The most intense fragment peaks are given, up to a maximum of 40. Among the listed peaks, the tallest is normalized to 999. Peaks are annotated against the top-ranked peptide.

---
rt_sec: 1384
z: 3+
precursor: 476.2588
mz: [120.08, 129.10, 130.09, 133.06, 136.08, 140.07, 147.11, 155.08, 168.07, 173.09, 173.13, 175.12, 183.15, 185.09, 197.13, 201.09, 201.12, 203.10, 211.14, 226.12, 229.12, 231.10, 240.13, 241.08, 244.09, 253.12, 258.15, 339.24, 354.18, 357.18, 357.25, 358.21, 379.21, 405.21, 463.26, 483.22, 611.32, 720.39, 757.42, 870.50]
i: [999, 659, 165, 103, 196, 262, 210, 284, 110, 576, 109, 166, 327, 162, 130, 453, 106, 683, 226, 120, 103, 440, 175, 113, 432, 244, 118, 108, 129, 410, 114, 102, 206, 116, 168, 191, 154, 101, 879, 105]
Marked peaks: 147.11 (y1 +K), 757.42 (y7), 379.21 (y7^2), 870.50 (y8 +L), 201.09 (b2 +AE), 129.10 (y1-H2O), 130.09 (y1-NH3), 258.15 (y4-NH3^2), 173.09 (a2), 226.12 (PGA internal), 354.18 (PGAQ internal), 357.18 (LDQ internal), 483.22 (PGAQE internal), 611.32 (PGAQEK internal)
Proposed sequence: AELDQLPGAQEKK
Est. probability: 90%
PTMs: none
Intensity explained: 42%
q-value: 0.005
From protein: Broad substrate specificity ATP-binding cassette transporter ABCG2 (Abcg2, Q7TMS5)
Residues: 347-359
Precursor neutral mass: 1425.755 Da
Order not fixed by the main ion series: A1-E2, L3-Q5, P7-K12

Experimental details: The sample material stems from Mus musculus. The sample: material: kidney mitochondrial membranes; genotype: wild type; health: healthy; time: age 4-5 weeks. Proteolytic enzyme: trypsin. Instrument: Q Exactive HF, HCD.